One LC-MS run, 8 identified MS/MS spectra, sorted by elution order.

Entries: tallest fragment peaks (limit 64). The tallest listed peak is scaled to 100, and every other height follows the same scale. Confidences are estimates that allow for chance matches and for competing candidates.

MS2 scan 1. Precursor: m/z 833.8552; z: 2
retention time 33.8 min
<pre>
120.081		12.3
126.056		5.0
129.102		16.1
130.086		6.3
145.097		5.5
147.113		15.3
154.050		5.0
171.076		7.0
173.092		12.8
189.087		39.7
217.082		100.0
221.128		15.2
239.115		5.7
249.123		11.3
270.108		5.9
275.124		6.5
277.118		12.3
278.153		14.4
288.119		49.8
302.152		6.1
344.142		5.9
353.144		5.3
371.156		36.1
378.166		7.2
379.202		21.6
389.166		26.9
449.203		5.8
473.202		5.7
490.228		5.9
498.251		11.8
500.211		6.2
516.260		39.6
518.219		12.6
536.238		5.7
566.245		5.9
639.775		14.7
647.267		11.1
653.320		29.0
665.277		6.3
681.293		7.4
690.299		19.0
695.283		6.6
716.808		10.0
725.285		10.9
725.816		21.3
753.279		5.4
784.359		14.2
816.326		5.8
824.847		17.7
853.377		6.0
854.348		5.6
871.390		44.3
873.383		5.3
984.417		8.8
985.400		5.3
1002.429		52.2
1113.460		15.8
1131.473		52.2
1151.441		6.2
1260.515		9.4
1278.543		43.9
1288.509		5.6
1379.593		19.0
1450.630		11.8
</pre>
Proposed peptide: SEATFEMSMHHTMK (99%)
Interpreted peaks:
<pre>
120.081		12.3 F immonium
126.056		5.0 ?
129.102		16.1 y1-H2O
130.086		6.3 y1-NH3
145.097		5.5 int AT-CO
147.113		15.3 y1
154.050		5.0 ?
171.076		7.0 ?
173.092		12.8 int AT
189.087		39.7 a2
217.082		100.0 b2
221.128		15.2 int TF-CO
239.115		5.7 int HT
249.123		11.3 int TF
270.108		5.9 b3-H2O
275.124		6.5 int HH
277.118		12.3 int FE
278.153		14.4 y2
288.119		49.8 b3
302.152		6.1 ?
344.142		5.9 ?
353.144		5.3 ?
371.156		36.1 b4-H2O
378.166		7.2 int TFE
379.202		21.6 y3
389.166		26.9 b4
449.203		5.8 int EATF
473.202		5.7 ?
490.228		5.9 ?
498.251		11.8 y4-H2O
500.211		6.2 ?
516.260		39.6 y4
518.219		12.6 b5-H2O
536.238		5.7 b5
566.245		5.9 y9(2+)
639.775		14.7 y10(2+)
647.267		11.1 b6-H2O
653.320		29.0 y5
665.277		6.3 b6
681.293		7.4 y11-H2O(2+)
690.299		19.0 y11(2+)
695.283		6.6 b12(2+)
716.808		10.0 y12-H2O(2+)
725.285		10.9 ?
725.816		21.3 y12(2+)
753.279		5.4 ?
784.359		14.2 y6
816.326		5.8 ?
824.847		17.7 p-H2O(2+)
853.377		6.0 y7-H2O
854.348		5.6 ?
871.390		44.3 y7
873.383		5.3 ?
984.417		8.8 y8-H2O
985.400		5.3 y8-NH3
1002.429		52.2 y8
1113.460		15.8 y9-H2O
1131.473		52.2 y9
1151.441		6.2 b10
1260.515		9.4 a11
1278.543		43.9 y10
1288.509		5.6 b11
1379.593		19.0 y11
1450.630		11.8 y12
</pre>

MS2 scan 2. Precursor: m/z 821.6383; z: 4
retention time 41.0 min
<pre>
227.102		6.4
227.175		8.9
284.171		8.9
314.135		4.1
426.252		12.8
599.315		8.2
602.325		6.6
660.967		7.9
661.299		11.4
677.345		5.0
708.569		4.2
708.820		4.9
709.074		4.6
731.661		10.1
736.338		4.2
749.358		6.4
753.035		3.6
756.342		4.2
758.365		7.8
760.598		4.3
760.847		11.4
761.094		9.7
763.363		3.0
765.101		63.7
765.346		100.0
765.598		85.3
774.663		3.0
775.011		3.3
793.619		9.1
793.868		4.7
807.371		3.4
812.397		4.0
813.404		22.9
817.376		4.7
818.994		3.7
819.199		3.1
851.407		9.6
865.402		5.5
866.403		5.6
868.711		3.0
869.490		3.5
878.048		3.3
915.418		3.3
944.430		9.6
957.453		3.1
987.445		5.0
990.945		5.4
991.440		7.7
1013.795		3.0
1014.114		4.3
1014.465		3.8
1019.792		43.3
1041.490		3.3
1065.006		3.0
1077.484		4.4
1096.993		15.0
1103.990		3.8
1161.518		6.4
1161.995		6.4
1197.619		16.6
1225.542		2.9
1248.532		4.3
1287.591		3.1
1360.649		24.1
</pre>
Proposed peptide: ILPESFFKEPDSGSHSRQSSTDSSGGHPGPR (90%)
Interpreted peaks:
<pre>
227.102		6.4 ?
227.175		8.9 b2
284.171		8.9 ?
314.135		4.1 int PES
426.252		12.8 y4
599.315		8.2 ?
602.325		6.6 ?
660.967		7.9 y20(3+)
661.299		11.4 y20(3+) 13C
677.345		5.0 y7
708.569		4.2 ?
708.820		4.9 ?
709.074		4.6 ?
731.661		10.1 y22(3+)
736.338		4.2 ?
749.358		6.4 ?
753.035		3.6 ?
756.342		4.2 ?
758.365		7.8 ?
760.598		4.3 ?
760.847		11.4 ?
761.094		9.7 ?
763.363		3.0 y15(2+)
765.101		63.7 y29(4+)
765.346		100.0 y29(4+) 13C
765.598		85.3 y29(4+) 13C2
774.663		3.0 y23(3+)
775.011		3.3 ?
793.619		9.1 ?
793.868		4.7 ?
807.371		3.4 ?
812.397		4.0 ?
813.404		22.9 ?
817.376		4.7 y24(3+)
818.994		3.7 ?
819.199		3.1 ?
851.407		9.6 y9
865.402		5.5 ?
866.403		5.6 y25(3+)
868.711		3.0 ?
869.490		3.5 ?
878.048		3.3 ?
915.418		3.3 y26(3+)
944.430		9.6 y27(3+)
957.453		3.1 ?
987.445		5.0 y28(3+)
990.945		5.4 y20(2+)
991.440		7.7 y20(2+) 13C
1013.795		3.0 ?
1014.114		4.3 ?
1014.465		3.8 ?
1019.792		43.3 y29(3+)
1041.490		3.3 ?
1065.006		3.0 ?
1077.484		4.4 ?
1096.993		15.0 y22(2+)
1103.990		3.8 ?
1161.518		6.4 y23(2+)
1161.995		6.4 ?
1197.619		16.6 ?
1225.542		2.9 y24(2+)
1248.532		4.3 ?
1287.591		3.1 ?
1360.649		24.1 ?
</pre>

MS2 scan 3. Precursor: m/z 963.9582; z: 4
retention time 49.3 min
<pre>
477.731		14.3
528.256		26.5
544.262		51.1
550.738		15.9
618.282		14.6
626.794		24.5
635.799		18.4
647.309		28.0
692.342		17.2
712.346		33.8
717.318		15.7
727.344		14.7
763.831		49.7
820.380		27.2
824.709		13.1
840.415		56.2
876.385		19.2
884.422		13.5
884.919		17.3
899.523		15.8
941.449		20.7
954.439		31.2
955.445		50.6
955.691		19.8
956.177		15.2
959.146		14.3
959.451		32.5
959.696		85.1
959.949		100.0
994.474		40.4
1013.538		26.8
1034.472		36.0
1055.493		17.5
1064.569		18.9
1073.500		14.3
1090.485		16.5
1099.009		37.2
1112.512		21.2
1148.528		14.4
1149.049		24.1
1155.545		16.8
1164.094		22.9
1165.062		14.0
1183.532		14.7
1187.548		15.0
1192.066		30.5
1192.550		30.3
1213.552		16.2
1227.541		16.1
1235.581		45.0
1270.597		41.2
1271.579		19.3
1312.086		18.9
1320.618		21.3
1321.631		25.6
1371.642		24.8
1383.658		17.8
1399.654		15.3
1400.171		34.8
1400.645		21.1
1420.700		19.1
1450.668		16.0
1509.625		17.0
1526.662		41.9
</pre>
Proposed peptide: RGWGSPAQNTGTGLSSVEWNKLPSNQHSNDSANGNGK (99%)
Interpreted peaks:
<pre>
477.731		14.3 b9(2+)
528.256		26.5 b10(2+)
544.262		51.1 b5
550.738		15.9 y11(2+)
618.282		14.6 ?
626.794		24.5 b13-H2O(2+)
635.799		18.4 b13(2+)
647.309		28.0 y7
692.342		17.2 b14(2+)
712.346		33.8 b7
717.318		15.7 ?
727.344		14.7 b15-NH3(2+)
763.831		49.7 y15(2+)
820.380		27.2 y16(2+)
824.709		13.1 ?
840.415		56.2 b8
876.385		19.2 y9
884.422		13.5 y17(2+)
884.919		17.3 b18-NH3(2+)
899.523		15.8 ?
941.449		20.7 y18(2+)
954.439		31.2 b9
955.445		50.6 ?
955.691		19.8 ?
956.177		15.2 ?
959.146		14.3 ?
959.451		32.5 p-H2O(4+)
959.696		85.1 p-NH3(4+)
959.949		100.0 p-NH3(4+) 13C
994.474		40.4 ?
1013.538		26.8 ?
1034.472		36.0 y19(2+)
1055.493		17.5 b10
1064.569		18.9 ?
1073.500		14.3 ?
1090.485		16.5 y20-NH3(2+)
1099.009		37.2 y20(2+)
1112.512		21.2 b11
1148.528		14.4 y21(2+)
1149.049		24.1 ?
1155.545		16.8 b22-NH3(2+)
1164.094		22.9 b22(2+)
1165.062		14.0 ?
1183.532		14.7 y22-NH3(2+)
1187.548		15.0 ?
1192.066		30.5 y22(2+)
1192.550		30.3 ?
1213.552		16.2 b12
1227.541		16.1 ?
1235.581		45.0 y23(2+)
1270.597		41.2 b13
1271.579		19.3 ?
1312.086		18.9 y25-NH3(2+)
1320.618		21.3 y25(2+)
1321.631		25.6 ?
1371.642		24.8 ?
1383.658		17.8 b14
1399.654		15.3 y27(2+)
1400.171		34.8 ?
1400.645		21.1 ?
1420.700		19.1 ?
1450.668		16.0 ?
1509.625		17.0 y15-NH3
1526.662		41.9 y15
</pre>

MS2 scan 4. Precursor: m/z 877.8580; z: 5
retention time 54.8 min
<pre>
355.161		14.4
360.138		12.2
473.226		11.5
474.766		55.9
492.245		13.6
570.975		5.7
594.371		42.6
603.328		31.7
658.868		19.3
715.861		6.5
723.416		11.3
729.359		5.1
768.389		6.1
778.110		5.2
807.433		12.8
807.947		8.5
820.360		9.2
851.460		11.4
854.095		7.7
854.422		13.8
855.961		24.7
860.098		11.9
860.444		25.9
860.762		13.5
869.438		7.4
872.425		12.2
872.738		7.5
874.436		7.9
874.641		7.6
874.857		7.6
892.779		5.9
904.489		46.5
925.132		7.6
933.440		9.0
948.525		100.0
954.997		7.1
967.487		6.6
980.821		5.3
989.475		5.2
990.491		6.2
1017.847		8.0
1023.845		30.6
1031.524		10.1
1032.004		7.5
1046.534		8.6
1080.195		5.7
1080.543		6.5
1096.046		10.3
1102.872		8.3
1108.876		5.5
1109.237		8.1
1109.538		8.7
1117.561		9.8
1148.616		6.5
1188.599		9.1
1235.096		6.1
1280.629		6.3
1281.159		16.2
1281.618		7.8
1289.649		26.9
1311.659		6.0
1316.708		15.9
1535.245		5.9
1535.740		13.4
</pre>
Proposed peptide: TEELKPQVEEKHLEELEEKSATPPPAEPASLPQEPPKPR (90%)
Interpreted peaks:
<pre>
355.161		14.4 int PQE
360.138		12.2 b3
473.226		11.5 b4
474.766		55.9 y8(2+)
492.245		13.6 int PPPAE
570.975		5.7 y16(3+)
594.371		42.6 y5
603.328		31.7 y17(3+)
658.868		19.3 y12(2+)
715.861		6.5 b12-H2O(2+)
723.416		11.3 y6
729.359		5.1 ?
768.389		6.1 ?
778.110		5.2 ?
807.433		12.8 y15(2+)
807.947		8.5 ?
820.360		9.2 ?
851.460		11.4 y7
854.095		7.7 ?
854.422		13.8 ?
855.961		24.7 y16(2+)
860.098		11.9 b22(3+)
860.444		25.9 ?
860.762		13.5 ?
869.438		7.4 ?
872.425		12.2 ?
872.738		7.5 ?
874.436		7.9 p-NH3(5+)
874.641		7.6 p-NH3(5+) 13C
874.857		7.6 ?
892.779		5.9 ?
904.489		46.5 y17(2+)
925.132		7.6 ?
933.440		9.0 ?
948.525		100.0 y8
954.997		7.1 y18(2+)
967.487		6.6 ?
980.821		5.3 b26(3+)
989.475		5.2 ?
990.491		6.2 ?
1017.847		8.0 ?
1023.845		30.6 b27(3+)
1031.524		10.1 b17(2+)
1032.004		7.5 ?
1046.534		8.6 ?
1080.195		5.7 ?
1080.543		6.5 ?
1096.046		10.3 b18(2+)
1102.872		8.3 ?
1108.876		5.5 b30(3+)
1109.237		8.1 ?
1109.538		8.7 ?
1117.561		9.8 ?
1148.616		6.5 ?
1188.599		9.1 ?
1235.096		6.1 ?
1280.629		6.3 b22-H2O(2+)
1281.159		16.2 ?
1281.618		7.8 ?
1289.649		26.9 b22(2+)
1311.659		6.0 b11
1316.708		15.9 y12
1535.245		5.9 b27(2+)
1535.740		13.4 b27(2+) 13C
</pre>

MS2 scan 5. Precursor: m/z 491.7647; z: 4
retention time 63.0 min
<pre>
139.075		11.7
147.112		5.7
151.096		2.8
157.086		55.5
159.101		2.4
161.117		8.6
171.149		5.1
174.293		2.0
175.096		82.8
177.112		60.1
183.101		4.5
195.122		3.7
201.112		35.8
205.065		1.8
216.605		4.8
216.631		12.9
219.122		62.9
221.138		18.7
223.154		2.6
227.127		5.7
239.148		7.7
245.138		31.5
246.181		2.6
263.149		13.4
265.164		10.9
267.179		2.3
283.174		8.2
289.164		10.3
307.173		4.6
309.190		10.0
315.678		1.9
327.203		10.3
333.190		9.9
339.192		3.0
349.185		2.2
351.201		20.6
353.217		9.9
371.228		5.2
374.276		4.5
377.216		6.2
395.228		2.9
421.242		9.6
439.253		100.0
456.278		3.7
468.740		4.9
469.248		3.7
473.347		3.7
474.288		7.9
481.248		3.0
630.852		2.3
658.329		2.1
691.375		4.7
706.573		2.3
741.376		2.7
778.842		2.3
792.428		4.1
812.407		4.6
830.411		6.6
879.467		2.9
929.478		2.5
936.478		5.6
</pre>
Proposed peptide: M(ox)LHFLTAVVGSTCDVKVK (90%)
Interpreted peaks:
<pre>
139.075		11.7 ?
147.112		5.7 y1
151.096		2.8 ?
157.086		55.5 ?
159.101		2.4 ?
161.117		8.6 ?
171.149		5.1 ?
174.293		2.0 ?
175.096		82.8 ?
177.112		60.1 ?
183.101		4.5 ?
195.122		3.7 ?
201.112		35.8 ?
205.065		1.8 ?
216.605		4.8 ?
216.631		12.9 ?
219.122		62.9 ?
221.138		18.7 ?
223.154		2.6 ?
227.127		5.7 ?
239.148		7.7 ?
245.138		31.5 ?
246.181		2.6 y2
263.149		13.4 ?
265.164		10.9 ?
267.179		2.3 ?
283.174		8.2 ?
289.164		10.3 ?
307.173		4.6 ?
309.190		10.0 ?
315.678		1.9 ?
327.203		10.3 ?
333.190		9.9 ?
339.192		3.0 ?
349.185		2.2 ?
351.201		20.6 ?
353.217		9.9 ?
371.228		5.2 ?
374.276		4.5 y3
377.216		6.2 ?
395.228		2.9 ?
421.242		9.6 ?
439.253		100.0 ?
456.278		3.7 ?
468.740		4.9 y9(2+)
469.248		3.7 ?
473.347		3.7 y4
474.288		7.9 ?
481.248		3.0 ?
630.852		2.3 ?
658.329		2.1 b5
691.375		4.7 y6
706.573		2.3 ?
741.376		2.7 b6-H2O
778.842		2.3 ?
792.428		4.1 y7
812.407		4.6 b7-H2O
830.411		6.6 b7
879.467		2.9 y8
929.478		2.5 b8
936.478		5.6 y9
</pre>

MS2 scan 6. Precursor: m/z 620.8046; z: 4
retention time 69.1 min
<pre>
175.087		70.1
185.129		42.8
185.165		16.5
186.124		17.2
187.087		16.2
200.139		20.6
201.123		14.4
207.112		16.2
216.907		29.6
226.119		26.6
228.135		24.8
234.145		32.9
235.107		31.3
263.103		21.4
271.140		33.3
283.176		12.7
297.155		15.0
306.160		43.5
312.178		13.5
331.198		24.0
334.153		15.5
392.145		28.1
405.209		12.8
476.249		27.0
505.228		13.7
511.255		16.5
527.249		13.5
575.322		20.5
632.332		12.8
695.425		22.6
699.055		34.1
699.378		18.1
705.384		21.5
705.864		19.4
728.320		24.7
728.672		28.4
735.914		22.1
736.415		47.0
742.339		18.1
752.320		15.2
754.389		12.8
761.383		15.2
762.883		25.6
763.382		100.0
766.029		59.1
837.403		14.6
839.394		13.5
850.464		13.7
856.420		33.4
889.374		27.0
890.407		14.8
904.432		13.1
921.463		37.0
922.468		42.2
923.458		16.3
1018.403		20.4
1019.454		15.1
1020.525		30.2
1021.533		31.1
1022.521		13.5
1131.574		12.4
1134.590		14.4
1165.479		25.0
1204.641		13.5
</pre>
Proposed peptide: AILAARSPVFSAMFEHEMEESK (90%)
Interpreted peaks:
<pre>
175.087		70.1 ?
185.129		42.8 b2
185.165		16.5 ?
186.124		17.2 ?
187.087		16.2 ?
200.139		20.6 ?
201.123		14.4 ?
207.112		16.2 ?
216.907		29.6 ?
226.119		26.6 ?
228.135		24.8 ?
234.145		32.9 y2
235.107		31.3 ?
263.103		21.4 ?
271.140		33.3 ?
283.176		12.7 ?
297.155		15.0 ?
306.160		43.5 ?
312.178		13.5 ?
331.198		24.0 ?
334.153		15.5 ?
392.145		28.1 ?
405.209		12.8 ?
476.249		27.0 ?
505.228		13.7 ?
511.255		16.5 ?
527.249		13.5 ?
575.322		20.5 ?
632.332		12.8 ?
695.425		22.6 ?
699.055		34.1 ?
699.378		18.1 ?
705.384		21.5 ?
705.864		19.4 ?
728.320		24.7 ?
728.672		28.4 ?
735.914		22.1 ?
736.415		47.0 ?
742.339		18.1 ?
752.320		15.2 y6
754.389		12.8 ?
761.383		15.2 ?
762.883		25.6 ?
763.382		100.0 ?
766.029		59.1 y20(3+)
837.403		14.6 ?
839.394		13.5 ?
850.464		13.7 ?
856.420		33.4 b16-NH3(2+)
889.374		27.0 y7
890.407		14.8 ?
904.432		13.1 ?
921.463		37.0 ?
922.468		42.2 ?
923.458		16.3 ?
1018.403		20.4 y8
1019.454		15.1 ?
1020.525		30.2 ?
1021.533		31.1 ?
1022.521		13.5 ?
1131.574		12.4 ?
1134.590		14.4 ?
1165.479		25.0 y9
1204.641		13.5 ?
</pre>

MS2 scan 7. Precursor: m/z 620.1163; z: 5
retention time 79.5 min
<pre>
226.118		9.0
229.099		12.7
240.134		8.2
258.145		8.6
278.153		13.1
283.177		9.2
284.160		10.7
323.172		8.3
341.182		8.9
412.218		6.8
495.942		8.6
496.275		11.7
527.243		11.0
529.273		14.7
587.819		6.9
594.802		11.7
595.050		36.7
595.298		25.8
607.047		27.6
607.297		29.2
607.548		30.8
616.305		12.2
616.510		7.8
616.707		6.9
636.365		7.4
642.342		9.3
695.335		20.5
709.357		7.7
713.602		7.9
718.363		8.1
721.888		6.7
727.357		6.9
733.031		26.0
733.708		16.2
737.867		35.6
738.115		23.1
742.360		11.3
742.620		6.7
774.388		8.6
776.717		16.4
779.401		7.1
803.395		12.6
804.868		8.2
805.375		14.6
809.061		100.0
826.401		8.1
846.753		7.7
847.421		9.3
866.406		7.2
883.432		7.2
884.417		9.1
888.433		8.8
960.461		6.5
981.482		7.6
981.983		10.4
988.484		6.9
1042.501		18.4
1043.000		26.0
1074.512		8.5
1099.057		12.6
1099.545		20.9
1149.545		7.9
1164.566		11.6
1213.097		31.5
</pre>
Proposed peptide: GVTTVTLPMIFNSSYLRRGESHWWMK (90%)
Interpreted peaks:
<pre>
226.118		9.0 ?
229.099		12.7 ?
240.134		8.2 b3-H2O
258.145		8.6 b3
278.153		13.1 y2
283.177		9.2 ?
284.160		10.7 ?
323.172		8.3 ?
341.182		8.9 b4-H2O
412.218		6.8 ?
495.942		8.6 ?
496.275		11.7 ?
527.243		11.0 ?
529.273		14.7 ?
587.819		6.9 ?
594.802		11.7 ?
595.050		36.7 ?
595.298		25.8 ?
607.047		27.6 ?
607.297		29.2 ?
607.548		30.8 ?
616.305		12.2 ?
616.510		7.8 p-H2O(5+)
616.707		6.9 p-NH3(5+)
636.365		7.4 ?
642.342		9.3 ?
695.335		20.5 y16(3+)
709.357		7.7 ?
713.602		7.9 ?
718.363		8.1 ?
721.888		6.7 ?
727.357		6.9 ?
733.031		26.0 y17(3+)
733.708		16.2 ?
737.867		35.6 ?
738.115		23.1 ?
742.360		11.3 ?
742.620		6.7 ?
774.388		8.6 ?
776.717		16.4 y18(3+)
779.401		7.1 ?
803.395		12.6 ?
804.868		8.2 ?
805.375		14.6 ?
809.061		100.0 y19(3+)
826.401		8.1 ?
846.753		7.7 y20(3+)
847.421		9.3 ?
866.406		7.2 ?
883.432		7.2 ?
884.417		9.1 ?
888.433		8.8 ?
960.461		6.5 y15-NH3(2+)
981.482		7.6 ?
981.983		10.4 ?
988.484		6.9 ?
1042.501		18.4 y16(2+)
1043.000		26.0 y16(2+) 13C
1074.512		8.5 ?
1099.057		12.6 y17(2+)
1099.545		20.9 ?
1149.545		7.9 ?
1164.566		11.6 y18(2+)
1213.097		31.5 y19(2+)
</pre>

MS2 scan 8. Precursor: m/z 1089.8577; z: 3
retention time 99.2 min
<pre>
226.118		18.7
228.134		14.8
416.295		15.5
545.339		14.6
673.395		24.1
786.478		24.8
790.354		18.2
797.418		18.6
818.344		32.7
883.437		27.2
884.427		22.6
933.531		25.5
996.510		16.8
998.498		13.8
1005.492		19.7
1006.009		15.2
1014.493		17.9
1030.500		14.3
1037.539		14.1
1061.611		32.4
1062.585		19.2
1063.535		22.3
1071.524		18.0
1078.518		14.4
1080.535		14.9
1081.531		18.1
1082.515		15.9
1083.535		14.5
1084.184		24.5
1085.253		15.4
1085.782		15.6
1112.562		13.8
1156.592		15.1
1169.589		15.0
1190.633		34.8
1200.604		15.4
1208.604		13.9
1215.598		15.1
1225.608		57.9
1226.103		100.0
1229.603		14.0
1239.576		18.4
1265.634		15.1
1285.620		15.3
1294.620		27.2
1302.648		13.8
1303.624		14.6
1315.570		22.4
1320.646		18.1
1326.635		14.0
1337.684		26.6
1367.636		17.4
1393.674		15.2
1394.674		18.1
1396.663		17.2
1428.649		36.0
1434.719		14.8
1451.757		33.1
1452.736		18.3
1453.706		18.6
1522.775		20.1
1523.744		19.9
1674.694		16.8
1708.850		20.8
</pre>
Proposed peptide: FTLDCTHPVEDGIMDAANFEQFLQERIK (99%)
Interpreted peaks:
<pre>
226.118		18.7 ?
228.134		14.8 ?
416.295		15.5 y3
545.339		14.6 y4
673.395		24.1 y5
786.478		24.8 y6
790.354		18.2 a7
797.418		18.6 y13(2+)
818.344		32.7 b7
883.437		27.2 ?
884.427		22.6 ?
933.531		25.5 y7
996.510		16.8 y17-H2O(2+)
998.498		13.8 ?
1005.492		19.7 y17(2+)
1006.009		15.2 ?
1014.493		17.9 ?
1030.500		14.3 ?
1037.539		14.1 ?
1061.611		32.4 y8
1062.585		19.2 ?
1063.535		22.3 ?
1071.524		18.0 ?
1078.518		14.4 ?
1080.535		14.9 ?
1081.531		18.1 ?
1082.515		15.9 ?
1083.535		14.5 ?
1084.184		24.5 p-NH3(3+)
1085.253		15.4 ?
1085.782		15.6 ?
1112.562		13.8 ?
1156.592		15.1 ?
1169.589		15.0 ?
1190.633		34.8 y9
1200.604		15.4 ?
1208.604		13.9 ?
1215.598		15.1 ?
1225.608		57.9 y21(2+)
1226.103		100.0 y21(2+) 13C
1229.603		14.0 ?
1239.576		18.4 ?
1265.634		15.1 ?
1285.620		15.3 y22-NH3(2+)
1294.620		27.2 ?
1302.648		13.8 ?
1303.624		14.6 ?
1315.570		22.4 b12
1320.646		18.1 ?
1326.635		14.0 ?
1337.684		26.6 ?
1367.636		17.4 ?
1393.674		15.2 ?
1394.674		18.1 ?
1396.663		17.2 ?
1428.649		36.0 b13
1434.719		14.8 y11-NH3
1451.757		33.1 y11
1452.736		18.3 ?
1453.706		18.6 ?
1522.775		20.1 y12
1523.744		19.9 ?
1674.694		16.8 b15
1708.850		20.8 y14
</pre>

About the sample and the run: Material from Mus musculus was analysed. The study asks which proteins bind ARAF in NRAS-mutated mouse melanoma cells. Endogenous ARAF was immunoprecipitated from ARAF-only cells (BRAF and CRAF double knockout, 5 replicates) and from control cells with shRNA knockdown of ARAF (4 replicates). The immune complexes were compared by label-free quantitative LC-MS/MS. Conditions of this sample: strain: NRAS-mutated mouse melanoma cells; material: cultured melanoma cells; medium: HAM F-12 with 10% fetal bovine serum; extract: anti-ARAF immunoprecipitation, on-bead tryptic digest. Proteolysis: trypsin. The mass spectrometer used was Q Exactive HF-X, with HCD as the fragmentation method.